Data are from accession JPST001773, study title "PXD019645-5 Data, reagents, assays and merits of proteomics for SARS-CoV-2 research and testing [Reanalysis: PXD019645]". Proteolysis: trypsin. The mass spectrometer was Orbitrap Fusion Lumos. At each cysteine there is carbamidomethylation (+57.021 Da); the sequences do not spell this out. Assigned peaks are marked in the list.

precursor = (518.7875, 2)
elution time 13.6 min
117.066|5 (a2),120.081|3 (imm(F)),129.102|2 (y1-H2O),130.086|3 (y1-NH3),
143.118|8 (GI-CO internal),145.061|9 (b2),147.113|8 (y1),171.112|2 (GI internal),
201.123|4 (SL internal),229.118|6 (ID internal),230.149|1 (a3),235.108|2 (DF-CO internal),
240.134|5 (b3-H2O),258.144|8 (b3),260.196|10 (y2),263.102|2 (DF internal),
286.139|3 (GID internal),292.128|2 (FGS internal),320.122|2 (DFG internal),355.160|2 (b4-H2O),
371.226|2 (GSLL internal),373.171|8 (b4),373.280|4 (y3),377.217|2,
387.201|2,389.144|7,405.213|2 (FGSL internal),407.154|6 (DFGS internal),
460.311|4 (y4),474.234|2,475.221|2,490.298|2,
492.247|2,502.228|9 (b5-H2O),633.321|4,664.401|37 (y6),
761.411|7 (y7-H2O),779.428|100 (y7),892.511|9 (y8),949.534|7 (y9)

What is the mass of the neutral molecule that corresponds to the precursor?
1035.560 Da, obtained as 2 × (m/z − 1.00728).

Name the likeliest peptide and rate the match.
SGIDFGSLLK
Certainty: 0.99

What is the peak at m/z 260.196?
The signal at m/z 260.196 corresponds to y2, namely the last 2 residues (LK), charge 1+.

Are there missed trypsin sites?
Zero missed sites.

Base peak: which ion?
mz=779.428; ion=y7; description=the last 7 residues (DFGSLLK), charge 1+

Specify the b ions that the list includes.
b2, b3 and b4.